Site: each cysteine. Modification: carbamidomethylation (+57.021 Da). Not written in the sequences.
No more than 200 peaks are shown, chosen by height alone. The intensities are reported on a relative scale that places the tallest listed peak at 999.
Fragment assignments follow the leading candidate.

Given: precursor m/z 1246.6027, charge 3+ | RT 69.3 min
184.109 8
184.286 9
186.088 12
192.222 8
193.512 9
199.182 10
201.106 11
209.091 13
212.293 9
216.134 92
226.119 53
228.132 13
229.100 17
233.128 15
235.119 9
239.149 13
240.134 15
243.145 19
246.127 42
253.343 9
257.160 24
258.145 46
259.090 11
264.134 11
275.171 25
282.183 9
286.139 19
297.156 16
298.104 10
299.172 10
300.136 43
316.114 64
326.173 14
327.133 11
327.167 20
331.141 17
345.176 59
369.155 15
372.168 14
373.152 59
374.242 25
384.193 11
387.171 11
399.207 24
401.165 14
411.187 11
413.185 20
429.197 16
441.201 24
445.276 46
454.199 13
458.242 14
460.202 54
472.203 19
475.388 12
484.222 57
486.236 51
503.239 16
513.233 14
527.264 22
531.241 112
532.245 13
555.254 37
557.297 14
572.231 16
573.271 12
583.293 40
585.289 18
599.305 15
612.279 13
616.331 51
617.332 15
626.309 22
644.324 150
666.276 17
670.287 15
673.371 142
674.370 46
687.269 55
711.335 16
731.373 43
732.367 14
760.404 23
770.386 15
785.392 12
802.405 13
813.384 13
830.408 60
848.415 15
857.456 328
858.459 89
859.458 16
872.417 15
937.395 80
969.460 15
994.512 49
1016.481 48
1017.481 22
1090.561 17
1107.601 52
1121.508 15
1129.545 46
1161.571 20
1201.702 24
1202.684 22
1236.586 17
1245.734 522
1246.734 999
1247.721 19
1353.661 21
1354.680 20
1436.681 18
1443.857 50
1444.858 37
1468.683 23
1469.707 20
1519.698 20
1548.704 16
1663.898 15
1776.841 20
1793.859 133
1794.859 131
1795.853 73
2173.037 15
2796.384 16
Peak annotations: 857.46 [y8], 644.32 [b6], 673.37 [y6], 1793.86 [y16], 1794.86 [y16 iso1], 531.24 [b5], 216.13 [b2], 858.46 [y8 iso1], 1795.85 [y16 iso2], 316.11 [int. EDA], 830.41 [b7], 345.18 [b3], 373.15 [int. WGE], 484.22 [int. PSPMA], 687.27 [int. PLDDMD], 460.20 [b4], 1107.60 [y10], 616.33 [a6], 486.24 [int. DAIW], 994.51 [y9], 1016.48 [b9], 445.28 [y4], 674.37 [y6 iso1], 258.15 [y2-NH3], 1129.55 [b10], 300.14 [int. PMA], 583.29 [int. PSPMAV], 374.24 [y3], 275.17 [y2], 441.20 [int. PLDD], 257.16 [y2-H2O], 399.21 [int. PMAV], 1468.68 [y13], 760.40 [y7], 527.26 [int. PMAVQ], 626.31 [b6-H2O], 1017.48 [b9 iso1], 1353.66 [y12], 327.17 [b3-H2O], 1776.84 [y16-NH3], 413.19 [int. PSPM], 243.15 [int. NK], 229.10 [int. PM], 1090.56 [y10-NH3], 859.46 [y8 iso2], 429.20 [int. EDAI], 617.33 [a6 iso1], 326.17 [int. PLD], 513.23 [b5-H2O], 372.17 [int. WAN], 813.38 [b7-NH3], 532.25 [b5 iso1], 228.13 [int. VQ], 802.41 [a7], 186.09 [int. AN], 387.17 [int. SPMA], 201.11 [int. PM-CO], 299.17 [int. AVQ], 298.10 [int. EDA-H2O], 235.12 [int. HP]
Shortlist:
1. SKEDAIWGEISVEWANKPLDDMDLHPSPMAVQK picked at isotope +1 (65%)
2. SKEDAIWGEISVEWAN[Deamidated]KPLDDMDLHPSPMAVQK (35%)
Observed mass: 3736.786 Da (M+1 peak)

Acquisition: Species: Leishmania mexicana MHOM/GT/2001/U1103. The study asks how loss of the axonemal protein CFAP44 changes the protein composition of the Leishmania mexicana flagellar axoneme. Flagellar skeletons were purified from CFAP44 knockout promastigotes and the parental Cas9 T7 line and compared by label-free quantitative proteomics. Promastigotes extracted with 1% octylglucoside, then 1M NaCl; flagellar skeletons purified by sucrose gradient centrifugation; FASP tryptic digestion; LC-MS/MS on Q Exactive; label-free quantitation (SINQ). Conditions of this sample: strain: MHOM/GT/2001/U1103 Cas9 T7; material: flagellar skeletons (axonemes) of promastigotes; genotype: parental (Cas9 T7); extract: detergent- and salt-insoluble flagellar skeleton fraction. Proteolysis was carried out with trypsin. Note that the data were acquired on Q Exactive with HCD fragmentation.